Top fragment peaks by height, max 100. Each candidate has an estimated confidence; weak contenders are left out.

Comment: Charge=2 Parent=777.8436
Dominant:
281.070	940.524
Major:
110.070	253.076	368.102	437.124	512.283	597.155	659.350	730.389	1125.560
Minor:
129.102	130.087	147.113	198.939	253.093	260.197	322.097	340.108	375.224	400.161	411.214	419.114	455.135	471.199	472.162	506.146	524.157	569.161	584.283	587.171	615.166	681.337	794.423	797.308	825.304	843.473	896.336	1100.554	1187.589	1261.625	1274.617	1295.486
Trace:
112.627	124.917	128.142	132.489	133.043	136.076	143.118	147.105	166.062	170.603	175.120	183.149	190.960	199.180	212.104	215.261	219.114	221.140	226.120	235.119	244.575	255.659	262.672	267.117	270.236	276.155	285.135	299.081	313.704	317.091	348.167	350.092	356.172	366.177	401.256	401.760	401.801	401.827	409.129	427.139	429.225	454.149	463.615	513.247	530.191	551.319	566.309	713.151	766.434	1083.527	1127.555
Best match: C[Pyro-carbamidomethyl]HSSC[Carbamidomethyl]PIAFHDLK
Estimated confidence: 0.75
Observed mass: 1553.673 Da
Peaks accounted for:
y8	940.52
b2	281.07
a2	253.08
b3	368.10
y6	730.39
b4-H2O	437.12
b5-H2O	597.16
y5	659.35
y4	512.28
H immonium	110.07
internal PIAFHD	681.34
internal HD	253.09
y10	1187.59
b5	615.17
y1-H2O	129.10
y2	260.20
a5	587.17
y9	1100.55
internal AFHD	471.20
b7	825.30
y1	147.11
y11	1274.62
internal FHD	400.16
y3	375.22
b4	455.14
b11	1295.49
y1-NH3	130.09
internal HSSC[Carbamidomethyl]	472.16
a7	797.31
a3	340.11
b8	896.34
y7	843.47
internal AF	219.11
internal PIAFH	566.31
a4	427.14
b3-H2O	350.09
internal FH	285.14
y9-NH3	1083.53
internal FHDL	513.25
internal AFH	356.17
C(cam) immonium	133.04
internal HDL	366.18

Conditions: The sample derives from Schistosoma mansoni. Conditions of this sample: material: esophageal fragment; time: adult, 45 days after mouse infection. Digestion: trypsin.